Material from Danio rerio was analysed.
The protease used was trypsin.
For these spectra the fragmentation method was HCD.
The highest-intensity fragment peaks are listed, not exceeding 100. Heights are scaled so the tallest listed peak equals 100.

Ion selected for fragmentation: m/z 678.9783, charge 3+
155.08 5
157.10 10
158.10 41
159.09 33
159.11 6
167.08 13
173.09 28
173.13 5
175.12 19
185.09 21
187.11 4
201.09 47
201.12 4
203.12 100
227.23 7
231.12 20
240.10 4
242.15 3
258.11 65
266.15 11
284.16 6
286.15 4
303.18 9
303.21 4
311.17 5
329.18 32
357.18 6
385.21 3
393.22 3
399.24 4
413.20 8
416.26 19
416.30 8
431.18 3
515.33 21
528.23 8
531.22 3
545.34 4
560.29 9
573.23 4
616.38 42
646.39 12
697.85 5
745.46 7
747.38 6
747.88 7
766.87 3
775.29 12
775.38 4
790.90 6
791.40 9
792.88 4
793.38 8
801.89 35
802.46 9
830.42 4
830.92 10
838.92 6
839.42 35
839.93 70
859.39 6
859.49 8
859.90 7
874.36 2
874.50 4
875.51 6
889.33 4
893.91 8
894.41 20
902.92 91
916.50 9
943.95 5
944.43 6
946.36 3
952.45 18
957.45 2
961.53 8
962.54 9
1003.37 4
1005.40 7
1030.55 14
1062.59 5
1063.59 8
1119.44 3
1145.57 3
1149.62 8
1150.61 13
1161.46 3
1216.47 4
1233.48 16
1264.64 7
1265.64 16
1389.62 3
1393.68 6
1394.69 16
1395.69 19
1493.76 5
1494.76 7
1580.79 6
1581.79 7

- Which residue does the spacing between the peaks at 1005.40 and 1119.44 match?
  The gap is 114.04, which matches asparagine (N), residue mass 114.04.

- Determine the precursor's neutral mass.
  Result 2033.913 Da; calc: (m/z − 1.00728) × 3.

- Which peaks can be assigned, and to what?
  m/z 159.09: immonium W
m/z 159.11: int. VS-CO
m/z 173.13: int. TV-CO
m/z 175.12: y1+
m/z 187.11: int. VS
m/z 201.12: int. TV
m/z 203.12: a2+
m/z 231.12: b2+
m/z 242.15: int. IQ
m/z 286.15: y2-NH3+
m/z 303.18: y2+
m/z 393.22: y6-NH3++
m/z 399.24: y3-NH3+
m/z 416.26: y3+
m/z 515.33: y4+
m/z 616.38: y5+
m/z 792.88: y14-H2O++
m/z 793.38: y14-NH3++
m/z 801.89: y14++
m/z 802.46: y6+
m/z 859.49: y7+
m/z 893.91: y16-H2O++
m/z 894.41: y16-NH3++
m/z 902.92: y16++
m/z 916.50: y8+
m/z 952.45: y17++
m/z 1005.40: b9+
m/z 1030.55: y9+
m/z 1119.44: b10+
m/z 1145.57: y10+
m/z 1216.47: b12-NH3+
m/z 1233.48: b12+

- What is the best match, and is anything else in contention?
  MVSDGRDEDNGGWTVIQR
Assignment confidence: 0.90

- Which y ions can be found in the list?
  y1, y2, y3, y4, y5, y6, y7, y8, y9, y10, y14, y16 and y17.